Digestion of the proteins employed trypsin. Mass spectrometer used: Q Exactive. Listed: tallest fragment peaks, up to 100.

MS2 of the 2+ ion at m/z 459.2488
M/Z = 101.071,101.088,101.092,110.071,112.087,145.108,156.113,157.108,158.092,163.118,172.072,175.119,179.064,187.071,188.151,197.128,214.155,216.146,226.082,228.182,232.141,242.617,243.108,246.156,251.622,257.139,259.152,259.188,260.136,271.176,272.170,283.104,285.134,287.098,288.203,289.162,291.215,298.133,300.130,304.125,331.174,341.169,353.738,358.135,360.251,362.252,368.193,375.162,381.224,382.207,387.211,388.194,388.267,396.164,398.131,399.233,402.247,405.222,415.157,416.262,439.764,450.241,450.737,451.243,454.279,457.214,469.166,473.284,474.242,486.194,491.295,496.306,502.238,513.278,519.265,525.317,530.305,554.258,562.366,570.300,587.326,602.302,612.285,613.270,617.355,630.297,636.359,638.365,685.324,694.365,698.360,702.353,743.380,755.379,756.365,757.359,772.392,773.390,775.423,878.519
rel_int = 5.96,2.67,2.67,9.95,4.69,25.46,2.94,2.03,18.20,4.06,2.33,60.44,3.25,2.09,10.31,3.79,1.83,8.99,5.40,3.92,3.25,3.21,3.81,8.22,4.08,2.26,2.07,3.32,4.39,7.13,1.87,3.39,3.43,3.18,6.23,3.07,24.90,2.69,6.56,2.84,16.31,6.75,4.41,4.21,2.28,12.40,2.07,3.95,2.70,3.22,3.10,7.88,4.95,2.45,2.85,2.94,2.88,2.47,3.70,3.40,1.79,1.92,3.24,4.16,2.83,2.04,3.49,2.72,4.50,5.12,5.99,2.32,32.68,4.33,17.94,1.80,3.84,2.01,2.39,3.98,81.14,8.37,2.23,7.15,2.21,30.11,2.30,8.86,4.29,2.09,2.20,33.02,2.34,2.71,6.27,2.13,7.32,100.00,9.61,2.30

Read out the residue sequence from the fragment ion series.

The precursor ion at m/z 459.2488 carries charge 2+, so its neutral mass is 916.483 Da.

The y-ion series, read from the C-terminus, with a start of 19.018 (water plus a proton):
y1 175.119: +156.101 = R
y2 288.203: +113.084 = L/I
y3 416.262: +128.059 = Q
y4 530.305: +114.043 = N
y5 587.326: +57.021 = G
y6 702.353: +115.027 = D
MH+ exceeds the last y ion by 215.14, corresponding to A with the terminal +144.10

For the b series, read from the N-terminus and start from a proton (1.007):
b1 216.146: +215.139 = A with the terminal +144.10
b2 331.174: +115.028 = D
b3 388.194: +57.020 = G
b4 502.238: +114.044 = N
b5 630.297: +128.059 = Q
b6 743.380: +113.083 = L/I
Step from the last b ion to MH+ less water: 156.10 = R

[iTRAQ4plex]-ADGNQLR is the matched peptide, and its calculated mass is 916.485 Da. The masses do not tell L from I, so that choice is not read from the ladders.

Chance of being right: 0.99
Marked peaks: Q immonium = 101.071 | R-17 immonium = 112.087 | intact tag = 145.108 | y1-18 = 157.108 | y1-17 = 158.092 | int GN = 172.072 | y1 = 175.119 | a1 = 188.151 | b1 = 216.146 | int NQ = 243.108 | y2-17 = 271.176 | int DGN = 287.098 | y2 = 288.203 | int GNQ = 300.130 | b2 = 331.174 | b3 = 388.194 | y3-17 = 399.233 | int DGNQ = 415.157 | y3 = 416.262 | parent-18^2 = 450.241 | parent-17^2 = 450.737 | a4 = 474.242 | b4 = 502.238 | y4-17 = 513.278 | y4 = 530.305 | y5-17 = 570.300 | y5 = 587.326 | a5 = 602.302 | b5-18 = 612.285 | b5-17 = 613.270 | b5 = 630.297 | y6-17 = 685.324 | y6 = 702.353 | b6 = 743.380